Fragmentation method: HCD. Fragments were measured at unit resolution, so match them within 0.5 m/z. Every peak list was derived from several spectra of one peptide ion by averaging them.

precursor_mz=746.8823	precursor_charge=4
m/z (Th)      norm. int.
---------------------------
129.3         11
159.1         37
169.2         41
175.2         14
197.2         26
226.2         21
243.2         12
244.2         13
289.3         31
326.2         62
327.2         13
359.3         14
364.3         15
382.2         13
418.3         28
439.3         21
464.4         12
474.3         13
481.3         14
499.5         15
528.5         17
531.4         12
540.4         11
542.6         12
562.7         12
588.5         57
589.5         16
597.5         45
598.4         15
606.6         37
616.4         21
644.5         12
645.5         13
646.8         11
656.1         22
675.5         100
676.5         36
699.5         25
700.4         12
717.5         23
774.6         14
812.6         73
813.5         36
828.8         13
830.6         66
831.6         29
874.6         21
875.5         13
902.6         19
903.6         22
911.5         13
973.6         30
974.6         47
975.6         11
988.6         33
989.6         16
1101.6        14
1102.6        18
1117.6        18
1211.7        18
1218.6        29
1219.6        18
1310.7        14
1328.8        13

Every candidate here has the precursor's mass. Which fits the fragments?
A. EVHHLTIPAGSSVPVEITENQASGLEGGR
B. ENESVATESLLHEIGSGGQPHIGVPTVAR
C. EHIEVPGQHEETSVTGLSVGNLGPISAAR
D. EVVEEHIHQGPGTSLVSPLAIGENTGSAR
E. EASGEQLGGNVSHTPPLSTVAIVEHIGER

Option A: EVHHLTIPAGSSVPVEITENQASGLEGGR.

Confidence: high
Peaks accounted for:
175.2: y1
289.3: y3
359.3: b6^2
418.3: y4
464.4: b8^2
528.5: b10^2
531.4: y5
588.5: y6
589.5: y6 13C
616.4: b5
675.5: y7
676.5: y7 13C
699.5: b6-H2O
700.4: b6-H2O 13C
717.5: b6
812.6: b7-H2O
813.5: b7-H2O 13C
830.6: b7
831.6: b7 13C
874.6: y9
875.5: y9 13C
988.6: y10
989.6: y10 13C
1117.6: y11
1211.7: b12-H2O
1218.6: y12
1219.6: y12 13C
1328.8: b13